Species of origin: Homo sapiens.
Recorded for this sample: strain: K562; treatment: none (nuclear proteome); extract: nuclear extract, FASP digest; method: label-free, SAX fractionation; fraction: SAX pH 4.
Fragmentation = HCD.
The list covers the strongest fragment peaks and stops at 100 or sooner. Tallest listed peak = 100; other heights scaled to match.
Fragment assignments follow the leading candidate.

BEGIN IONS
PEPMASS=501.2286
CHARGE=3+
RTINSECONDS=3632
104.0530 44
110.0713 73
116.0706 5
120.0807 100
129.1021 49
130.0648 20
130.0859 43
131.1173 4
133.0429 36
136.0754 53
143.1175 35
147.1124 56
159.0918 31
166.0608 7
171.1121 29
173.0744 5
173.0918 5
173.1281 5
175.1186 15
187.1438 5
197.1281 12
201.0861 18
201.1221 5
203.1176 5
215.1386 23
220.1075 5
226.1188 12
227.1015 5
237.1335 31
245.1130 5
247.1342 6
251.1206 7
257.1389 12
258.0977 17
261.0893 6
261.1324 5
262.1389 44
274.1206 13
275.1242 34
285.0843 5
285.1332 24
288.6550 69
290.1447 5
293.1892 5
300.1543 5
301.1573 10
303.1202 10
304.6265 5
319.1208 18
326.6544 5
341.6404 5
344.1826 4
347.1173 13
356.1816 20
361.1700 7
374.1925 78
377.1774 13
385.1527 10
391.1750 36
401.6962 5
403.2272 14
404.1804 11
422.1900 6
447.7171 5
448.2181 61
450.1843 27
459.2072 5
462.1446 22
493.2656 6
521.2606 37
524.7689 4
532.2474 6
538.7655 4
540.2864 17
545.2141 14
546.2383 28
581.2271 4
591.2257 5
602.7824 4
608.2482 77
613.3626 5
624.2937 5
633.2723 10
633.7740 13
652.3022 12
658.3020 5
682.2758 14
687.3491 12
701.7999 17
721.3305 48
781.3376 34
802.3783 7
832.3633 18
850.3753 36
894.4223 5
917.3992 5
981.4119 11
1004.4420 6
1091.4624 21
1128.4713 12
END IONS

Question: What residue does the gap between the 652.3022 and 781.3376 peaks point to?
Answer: For a gap of 129.0354, the match is glutamate (E), with residue mass 129.0426.

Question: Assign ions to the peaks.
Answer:
104.0530  immonium M
110.0713  immonium H
120.0807  immonium F
129.1021  y1-H2O
130.0859  y1-NH3
133.0429  immonium C(cam)
147.1124  y1
159.0918  immonium W
237.1335  b2
245.1130  y2-NH3
257.1389  internal HF-CO
261.0893  internal ME
261.1324  b4^2
262.1389  y2
274.1206  internal LC(+57.02)
275.1242  internal HH
285.1332  internal HF
304.6265  y4^2
319.1208  internal C(+57.02)W-CO
326.6544  b5^2
347.1173  internal C(+57.02)W
356.1816  b3-H2O
361.1700  y5^2
374.1925  b3
391.1750  b6^2
422.1900  internal HHF
447.7171  b7^2
448.2181  y3
462.1446  internal C(+57.02)WD
493.2656  a4
521.2606  b4
545.2141  internal HFME
591.2257  y4-NH3
608.2482  y4
633.2723  y9^2
633.7740  y9^2 isotope
652.3022  b5
701.7999  y10^2
721.3305  y5
781.3376  b6
832.3633  y6-H2O
850.3753  y6
894.4223  b7
981.4119  y7
1128.4713  y8

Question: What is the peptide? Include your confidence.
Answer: VHHFMELC(+57.02)WDK
Assignment confidence: 99%

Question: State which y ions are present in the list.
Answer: y1, y2, y3, y4, y5, y6, y7, y8, y9 and y10.

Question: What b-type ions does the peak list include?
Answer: b2, b3, b4, b5, b6 and b7.

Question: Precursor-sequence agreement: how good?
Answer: From the calculated m/z, 501.2287, an error of -0.2 ppm follows.

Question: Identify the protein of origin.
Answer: Mitochondrial import inner membrane translocase subunit Tim8 B (TIMM8B, Q9Y5J9), residues 29 to 39.